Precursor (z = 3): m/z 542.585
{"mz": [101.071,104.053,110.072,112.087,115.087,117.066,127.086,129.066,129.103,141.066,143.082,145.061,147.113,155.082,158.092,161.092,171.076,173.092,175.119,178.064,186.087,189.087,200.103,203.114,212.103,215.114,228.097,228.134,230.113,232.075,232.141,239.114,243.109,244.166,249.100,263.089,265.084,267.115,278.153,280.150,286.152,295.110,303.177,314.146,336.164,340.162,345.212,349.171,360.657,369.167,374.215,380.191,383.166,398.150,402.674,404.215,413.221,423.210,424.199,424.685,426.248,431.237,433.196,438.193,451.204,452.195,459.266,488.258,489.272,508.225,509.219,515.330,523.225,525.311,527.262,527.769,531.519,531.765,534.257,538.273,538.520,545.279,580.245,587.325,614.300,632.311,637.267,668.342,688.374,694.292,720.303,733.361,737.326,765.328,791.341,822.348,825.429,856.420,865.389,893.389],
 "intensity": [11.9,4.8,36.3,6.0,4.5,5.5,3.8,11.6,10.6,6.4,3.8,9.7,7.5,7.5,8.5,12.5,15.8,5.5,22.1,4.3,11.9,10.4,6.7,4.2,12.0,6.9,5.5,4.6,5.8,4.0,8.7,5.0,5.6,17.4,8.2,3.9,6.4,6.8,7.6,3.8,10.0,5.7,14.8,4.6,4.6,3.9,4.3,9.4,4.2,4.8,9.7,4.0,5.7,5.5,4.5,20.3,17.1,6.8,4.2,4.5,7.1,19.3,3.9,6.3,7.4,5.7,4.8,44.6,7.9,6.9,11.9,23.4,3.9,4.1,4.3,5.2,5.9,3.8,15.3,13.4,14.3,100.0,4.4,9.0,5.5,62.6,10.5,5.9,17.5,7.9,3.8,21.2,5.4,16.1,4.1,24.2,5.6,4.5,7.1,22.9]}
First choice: GGAQHGEGAGATSGGGAAGR [99%]
Modified residues: none
Molecular formula: C62H100N26O26
Explained intensity: 62%
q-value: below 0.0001
From protein: Uncharacterized protein (CHLRE_06g272350v5, A0A2K3DNE6)
Position in protein: 746-765
Neutral mass: 1624.733 Da
Order not fixed by the main ion series: G1-A3
Interpreted peaks: 101.071 -> immonium Q, 110.072 -> immonium H, 112.087 -> immonium R-NH3, 115.087 -> internal-AA-CO, 117.066 -> internal-SG-CO, 129.066 -> internal-GA, 143.082 -> internal-AA, 145.061 -> internal-SG, 155.082 -> internal-AT-H2O, 158.092 -> a3, 161.092 -> internal-TS-CO, 171.076 -> internal-TS-H2O, 173.092 -> internal-AT, 175.119 -> y1, 186.087 -> b3, 189.087 -> internal-TS, 200.103 -> internal-AQ, 212.103 -> internal-GAT-H2O, 215.114 -> y2-NH3, 230.113 -> internal-GAT, 232.141 -> y2, 243.109 -> internal-GGGA, 286.152 -> y3-NH3, 303.177 -> y3, 314.146 -> b4, 374.215 -> y4, 383.166 -> b9++, 402.674 -> b10-H2O++, 423.210 -> a5, 431.237 -> y5, 433.196 -> b5-H2O, 438.193 -> b11-H2O++, 451.204 -> b5, 488.258 -> y6, 508.225 -> b6, 545.279 -> y7, 614.300 -> y8-H2O, 632.311 -> y8, 637.267 -> b7, 694.292 -> b8, 733.361 -> y9, 765.328 -> b9, 822.348 -> b10, 865.389 -> a11, 893.389 -> b11

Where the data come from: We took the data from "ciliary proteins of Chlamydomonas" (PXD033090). Sampled organism(s): Chlamydomonas reinhardtii. The protease here was trypsin. Instrument: Q Exactive HF; fragmentation: HCD.